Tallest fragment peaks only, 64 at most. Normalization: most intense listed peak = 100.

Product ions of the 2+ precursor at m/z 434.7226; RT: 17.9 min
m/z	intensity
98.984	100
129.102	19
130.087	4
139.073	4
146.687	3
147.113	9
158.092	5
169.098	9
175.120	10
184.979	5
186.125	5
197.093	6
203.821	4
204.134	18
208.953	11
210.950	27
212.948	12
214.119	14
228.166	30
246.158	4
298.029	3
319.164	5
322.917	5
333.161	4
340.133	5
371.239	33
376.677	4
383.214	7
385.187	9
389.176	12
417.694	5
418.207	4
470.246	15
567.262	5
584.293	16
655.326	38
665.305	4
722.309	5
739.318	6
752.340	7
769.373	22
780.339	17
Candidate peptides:
- VNANSHAR (prob. 0.99)
Chemical formula: C34H57N15O12 | Precursor mass error: -0.5 ppm | Matched intensity: 32% | Bond coverage: 7 of 7 | Protein: V-set and transmembrane domain-containing protein 2A (VSTM2A, Q8TAG5) | Protein positions: 148-155 | Taxon: Homo sapiens
Peak labels: y6 = 655.326, y7 = 769.373, y5 = 584.293, y4 = 470.246, b2 = 214.119, y1 = 175.120, y7++ = 385.187, y7-NH3 = 752.340, y3 = 383.214, b2-NH3 = 197.093, a2 = 186.125, y1-NH3 = 158.092, y6-H2O++ = 319.164, y5-NH3 = 567.262, y7-NH3++ = 376.677, y2 = 246.158

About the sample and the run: The sample was taken from Homo sapiens. Cleavage enzyme: trypsin. The data were collected using HCD fragmentation.